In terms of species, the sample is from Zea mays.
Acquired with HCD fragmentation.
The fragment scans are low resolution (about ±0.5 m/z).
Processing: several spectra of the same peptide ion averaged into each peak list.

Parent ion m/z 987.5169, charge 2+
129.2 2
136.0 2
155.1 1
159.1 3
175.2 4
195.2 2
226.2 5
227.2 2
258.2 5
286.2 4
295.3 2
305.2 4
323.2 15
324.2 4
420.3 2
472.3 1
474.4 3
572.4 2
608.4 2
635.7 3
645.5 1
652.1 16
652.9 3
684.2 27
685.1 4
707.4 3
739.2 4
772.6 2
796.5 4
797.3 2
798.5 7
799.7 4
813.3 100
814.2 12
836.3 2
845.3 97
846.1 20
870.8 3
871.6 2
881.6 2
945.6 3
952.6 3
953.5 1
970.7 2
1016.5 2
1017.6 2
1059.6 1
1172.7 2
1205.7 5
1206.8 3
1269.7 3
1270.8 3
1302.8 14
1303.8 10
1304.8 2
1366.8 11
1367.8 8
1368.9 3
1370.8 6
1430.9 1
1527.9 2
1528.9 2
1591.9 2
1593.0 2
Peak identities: 175.2 is y1 | 258.2 is a2 | 286.2 is b2 | 572.4 is y6 | 608.4 is b5 | 684.2 is y14²⁺ | 796.5 is y16²⁺ | 798.5 is y8 | 799.7 is y8 13C | 845.3 is y17²⁺ | 945.6 is y9 | 1016.5 is y10 | 1017.6 is y10 13C | 1269.7 is y13 | 1270.8 is y13 13C | 1366.8 is y14 | 1367.8 is y14 13C
Call: WVPPQPPGVAM[Oxidation]PEAAAAIR, high, 99%
PTMs: oxidation on M11
Formula: C90H140N24O24S
Bond coverage: 9 of 18
Order not shown by the fragments: W1-V2, P4-Q5, P7-V9, P12-E13, A14-I18